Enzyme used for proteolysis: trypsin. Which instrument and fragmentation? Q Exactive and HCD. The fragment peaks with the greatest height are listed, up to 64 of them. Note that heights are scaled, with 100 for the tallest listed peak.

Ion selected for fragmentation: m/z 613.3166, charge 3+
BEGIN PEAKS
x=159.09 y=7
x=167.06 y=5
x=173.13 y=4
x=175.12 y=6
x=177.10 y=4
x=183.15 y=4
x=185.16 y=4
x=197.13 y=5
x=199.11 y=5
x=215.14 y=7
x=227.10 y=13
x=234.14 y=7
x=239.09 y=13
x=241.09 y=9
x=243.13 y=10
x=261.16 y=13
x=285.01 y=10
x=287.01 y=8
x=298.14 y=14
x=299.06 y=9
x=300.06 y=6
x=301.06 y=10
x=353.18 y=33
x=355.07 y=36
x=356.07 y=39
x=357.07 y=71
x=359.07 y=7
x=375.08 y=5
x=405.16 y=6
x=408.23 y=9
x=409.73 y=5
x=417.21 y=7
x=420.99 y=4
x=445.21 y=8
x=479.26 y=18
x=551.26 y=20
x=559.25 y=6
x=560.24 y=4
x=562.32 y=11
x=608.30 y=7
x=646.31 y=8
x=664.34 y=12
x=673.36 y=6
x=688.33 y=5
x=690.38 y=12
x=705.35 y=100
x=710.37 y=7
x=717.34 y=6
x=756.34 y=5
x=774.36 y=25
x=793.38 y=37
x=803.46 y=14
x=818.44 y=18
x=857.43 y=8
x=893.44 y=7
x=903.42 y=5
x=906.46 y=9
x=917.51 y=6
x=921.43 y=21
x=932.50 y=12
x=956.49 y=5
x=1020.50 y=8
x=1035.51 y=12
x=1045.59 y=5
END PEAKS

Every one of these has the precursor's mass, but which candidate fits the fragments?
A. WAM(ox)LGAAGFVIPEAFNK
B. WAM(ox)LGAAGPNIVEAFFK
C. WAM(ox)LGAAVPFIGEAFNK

A; WAM(ox)LGAAGFVIPEAFNK.

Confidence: high
Ion assignments: 261.16 [y2] | 408.23 [y3] | 479.26 [y4] | 608.30 [y5] | 705.35 [y6] | 353.18 [y6^2] | 818.44 [y7] | 409.73 [y7^2] | 917.51 [y8] | 405.16 [b3] | 646.31 [b6] | 717.34 [b7] | 774.36 [b8] | 921.43 [b9] | 1020.50 [b10] | 688.33 [y6-NH3] | 710.37 [b8-CH4SO] | 756.34 [b8-H2O] | 857.43 [b9-CH4SO] | 903.42 [b9-H2O] | 893.44 [a9] | 298.14 [internal PEA] | 445.21 [internal PEAF] | 559.25 [internal PEAFN] | 159.09 [imm W]